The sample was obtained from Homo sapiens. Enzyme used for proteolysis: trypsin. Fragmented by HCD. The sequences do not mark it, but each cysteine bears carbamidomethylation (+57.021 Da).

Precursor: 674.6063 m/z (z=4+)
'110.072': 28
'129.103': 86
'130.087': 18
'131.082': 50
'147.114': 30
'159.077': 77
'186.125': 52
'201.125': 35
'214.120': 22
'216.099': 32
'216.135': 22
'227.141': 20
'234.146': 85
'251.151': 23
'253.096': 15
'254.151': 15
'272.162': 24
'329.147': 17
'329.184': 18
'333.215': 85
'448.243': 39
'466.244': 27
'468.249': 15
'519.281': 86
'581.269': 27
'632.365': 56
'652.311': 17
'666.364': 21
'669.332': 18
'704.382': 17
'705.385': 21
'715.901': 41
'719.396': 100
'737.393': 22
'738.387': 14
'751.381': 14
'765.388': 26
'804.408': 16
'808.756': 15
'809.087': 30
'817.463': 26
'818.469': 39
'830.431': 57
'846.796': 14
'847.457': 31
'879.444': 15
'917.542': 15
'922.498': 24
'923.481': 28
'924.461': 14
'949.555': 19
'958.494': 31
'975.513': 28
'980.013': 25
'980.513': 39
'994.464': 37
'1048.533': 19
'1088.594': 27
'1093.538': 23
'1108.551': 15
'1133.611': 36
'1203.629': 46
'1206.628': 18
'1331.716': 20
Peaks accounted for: 147.114 y1 +K | 234.146 y2 +S | 333.215 y3 +V | 448.243 y4 +D | 519.281 y5 +A | 632.365 y6 +L | 719.396 y7 +S | 847.457 y8 +Q | 975.513 y9 +Q | 1088.594 y10 +I | 1203.629 y11 +D | 1331.716 y12 +K | 666.364 y12(2+) | 715.901 y13(2+) +V | 830.431 y15(2+) +ND | 922.498 y17(2+) +AL | 980.013 y18(2+) +N[Deamidated] | 1048.533 y19(2+) +H | 808.756 y22(3+) +SQL | 159.077 b2 +TG | 272.162 b3 +L | 737.393 b7 | 804.408 b15(2+) | 129.103 y1-H2O | 130.087 y1-NH3 | 216.135 y2-H2O | 958.494 y9-NH3 | 254.151 b3-H2O | 738.387 b14-NH3(2+) | 131.082 a2 | 201.125 int(LS) | 216.099 int(SQ) | 251.151 int(LH) | 253.096 int(HN[Deamidated]) | 329.147 int(NDV) | 329.184 int(LSQ) | 466.244 int(SQLH) | 110.072 imm. H | 809.087 y22(3+) iso1 | 980.513 y18(2+) iso1
Possible identities:
- TGLSQLHN[Deamidated]ALNDVKDIQQSLADVSK (75%)
- TGLSQLHNALN[Deamidated]DVKDIQQSLADVSK (15%)
- TGLSQ[Deamidated]LHNALNDVKDIQQSLADVSK (5%)
Positional isomers that this scan does not fully resolve.
Source protein: Exocyst complex component 3 (EXOC3, O60645); Protein positions: 60-84